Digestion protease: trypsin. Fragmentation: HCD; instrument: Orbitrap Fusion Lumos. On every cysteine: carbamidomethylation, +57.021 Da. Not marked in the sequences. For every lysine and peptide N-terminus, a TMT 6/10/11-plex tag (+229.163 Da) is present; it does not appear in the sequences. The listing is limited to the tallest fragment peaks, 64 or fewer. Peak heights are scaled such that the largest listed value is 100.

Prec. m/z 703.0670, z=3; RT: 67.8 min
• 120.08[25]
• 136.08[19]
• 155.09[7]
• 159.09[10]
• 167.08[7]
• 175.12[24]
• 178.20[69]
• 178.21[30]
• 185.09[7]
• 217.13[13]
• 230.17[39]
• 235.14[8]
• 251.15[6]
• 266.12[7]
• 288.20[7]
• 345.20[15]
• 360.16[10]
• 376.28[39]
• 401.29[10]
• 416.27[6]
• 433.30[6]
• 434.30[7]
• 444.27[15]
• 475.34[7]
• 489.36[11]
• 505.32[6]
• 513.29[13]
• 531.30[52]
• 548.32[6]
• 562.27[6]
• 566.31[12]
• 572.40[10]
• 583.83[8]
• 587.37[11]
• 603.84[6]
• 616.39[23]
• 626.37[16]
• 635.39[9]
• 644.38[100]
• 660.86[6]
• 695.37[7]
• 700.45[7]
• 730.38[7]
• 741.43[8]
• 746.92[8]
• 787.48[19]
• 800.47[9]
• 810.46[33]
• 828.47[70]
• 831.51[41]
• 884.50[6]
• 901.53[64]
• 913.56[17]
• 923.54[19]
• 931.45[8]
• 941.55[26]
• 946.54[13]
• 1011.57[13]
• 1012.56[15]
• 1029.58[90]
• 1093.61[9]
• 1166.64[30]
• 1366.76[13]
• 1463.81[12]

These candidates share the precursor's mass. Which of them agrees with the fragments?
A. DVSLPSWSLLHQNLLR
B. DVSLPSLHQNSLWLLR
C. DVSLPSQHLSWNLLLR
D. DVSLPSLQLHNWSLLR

Candidate B. Matched b and y ions stand at 11 for A, 21 for B, 14 for C and 15 for D.

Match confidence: almost certain, 99%
Matched peaks:
  159.09 immonium W
  167.08 internal PS-H2O
  175.12 y1+
  185.09 internal PS
  230.17 intact tag
  251.15 internal LH
  266.12 internal HQ
  288.20 y2+
  345.20 b1+
  401.29 y3+
  416.27 a2+
  444.27 b2+
  513.29 b3-H2O+
  531.30 b3+
  583.83 y9++
  587.37 y4+
  603.84 b9++
  616.39 a4+
  626.37 b4-H2O+
  644.38 b4+
  660.86 b10++
  695.37 b11-H2O++
  700.45 y5+
  741.43 b5+
  787.48 y6+
  800.47 a6+
  810.46 b6-H2O+
  828.47 b6+
  884.50 y7-NH3+
  901.53 y7+
  913.56 a7+
  923.54 b7-H2O+
  941.55 b7+
  1011.57 y8-H2O+
  1012.56 y8-NH3+
  1029.58 y8+
  1166.64 y9+
  1366.76 y11+
  1463.81 y12+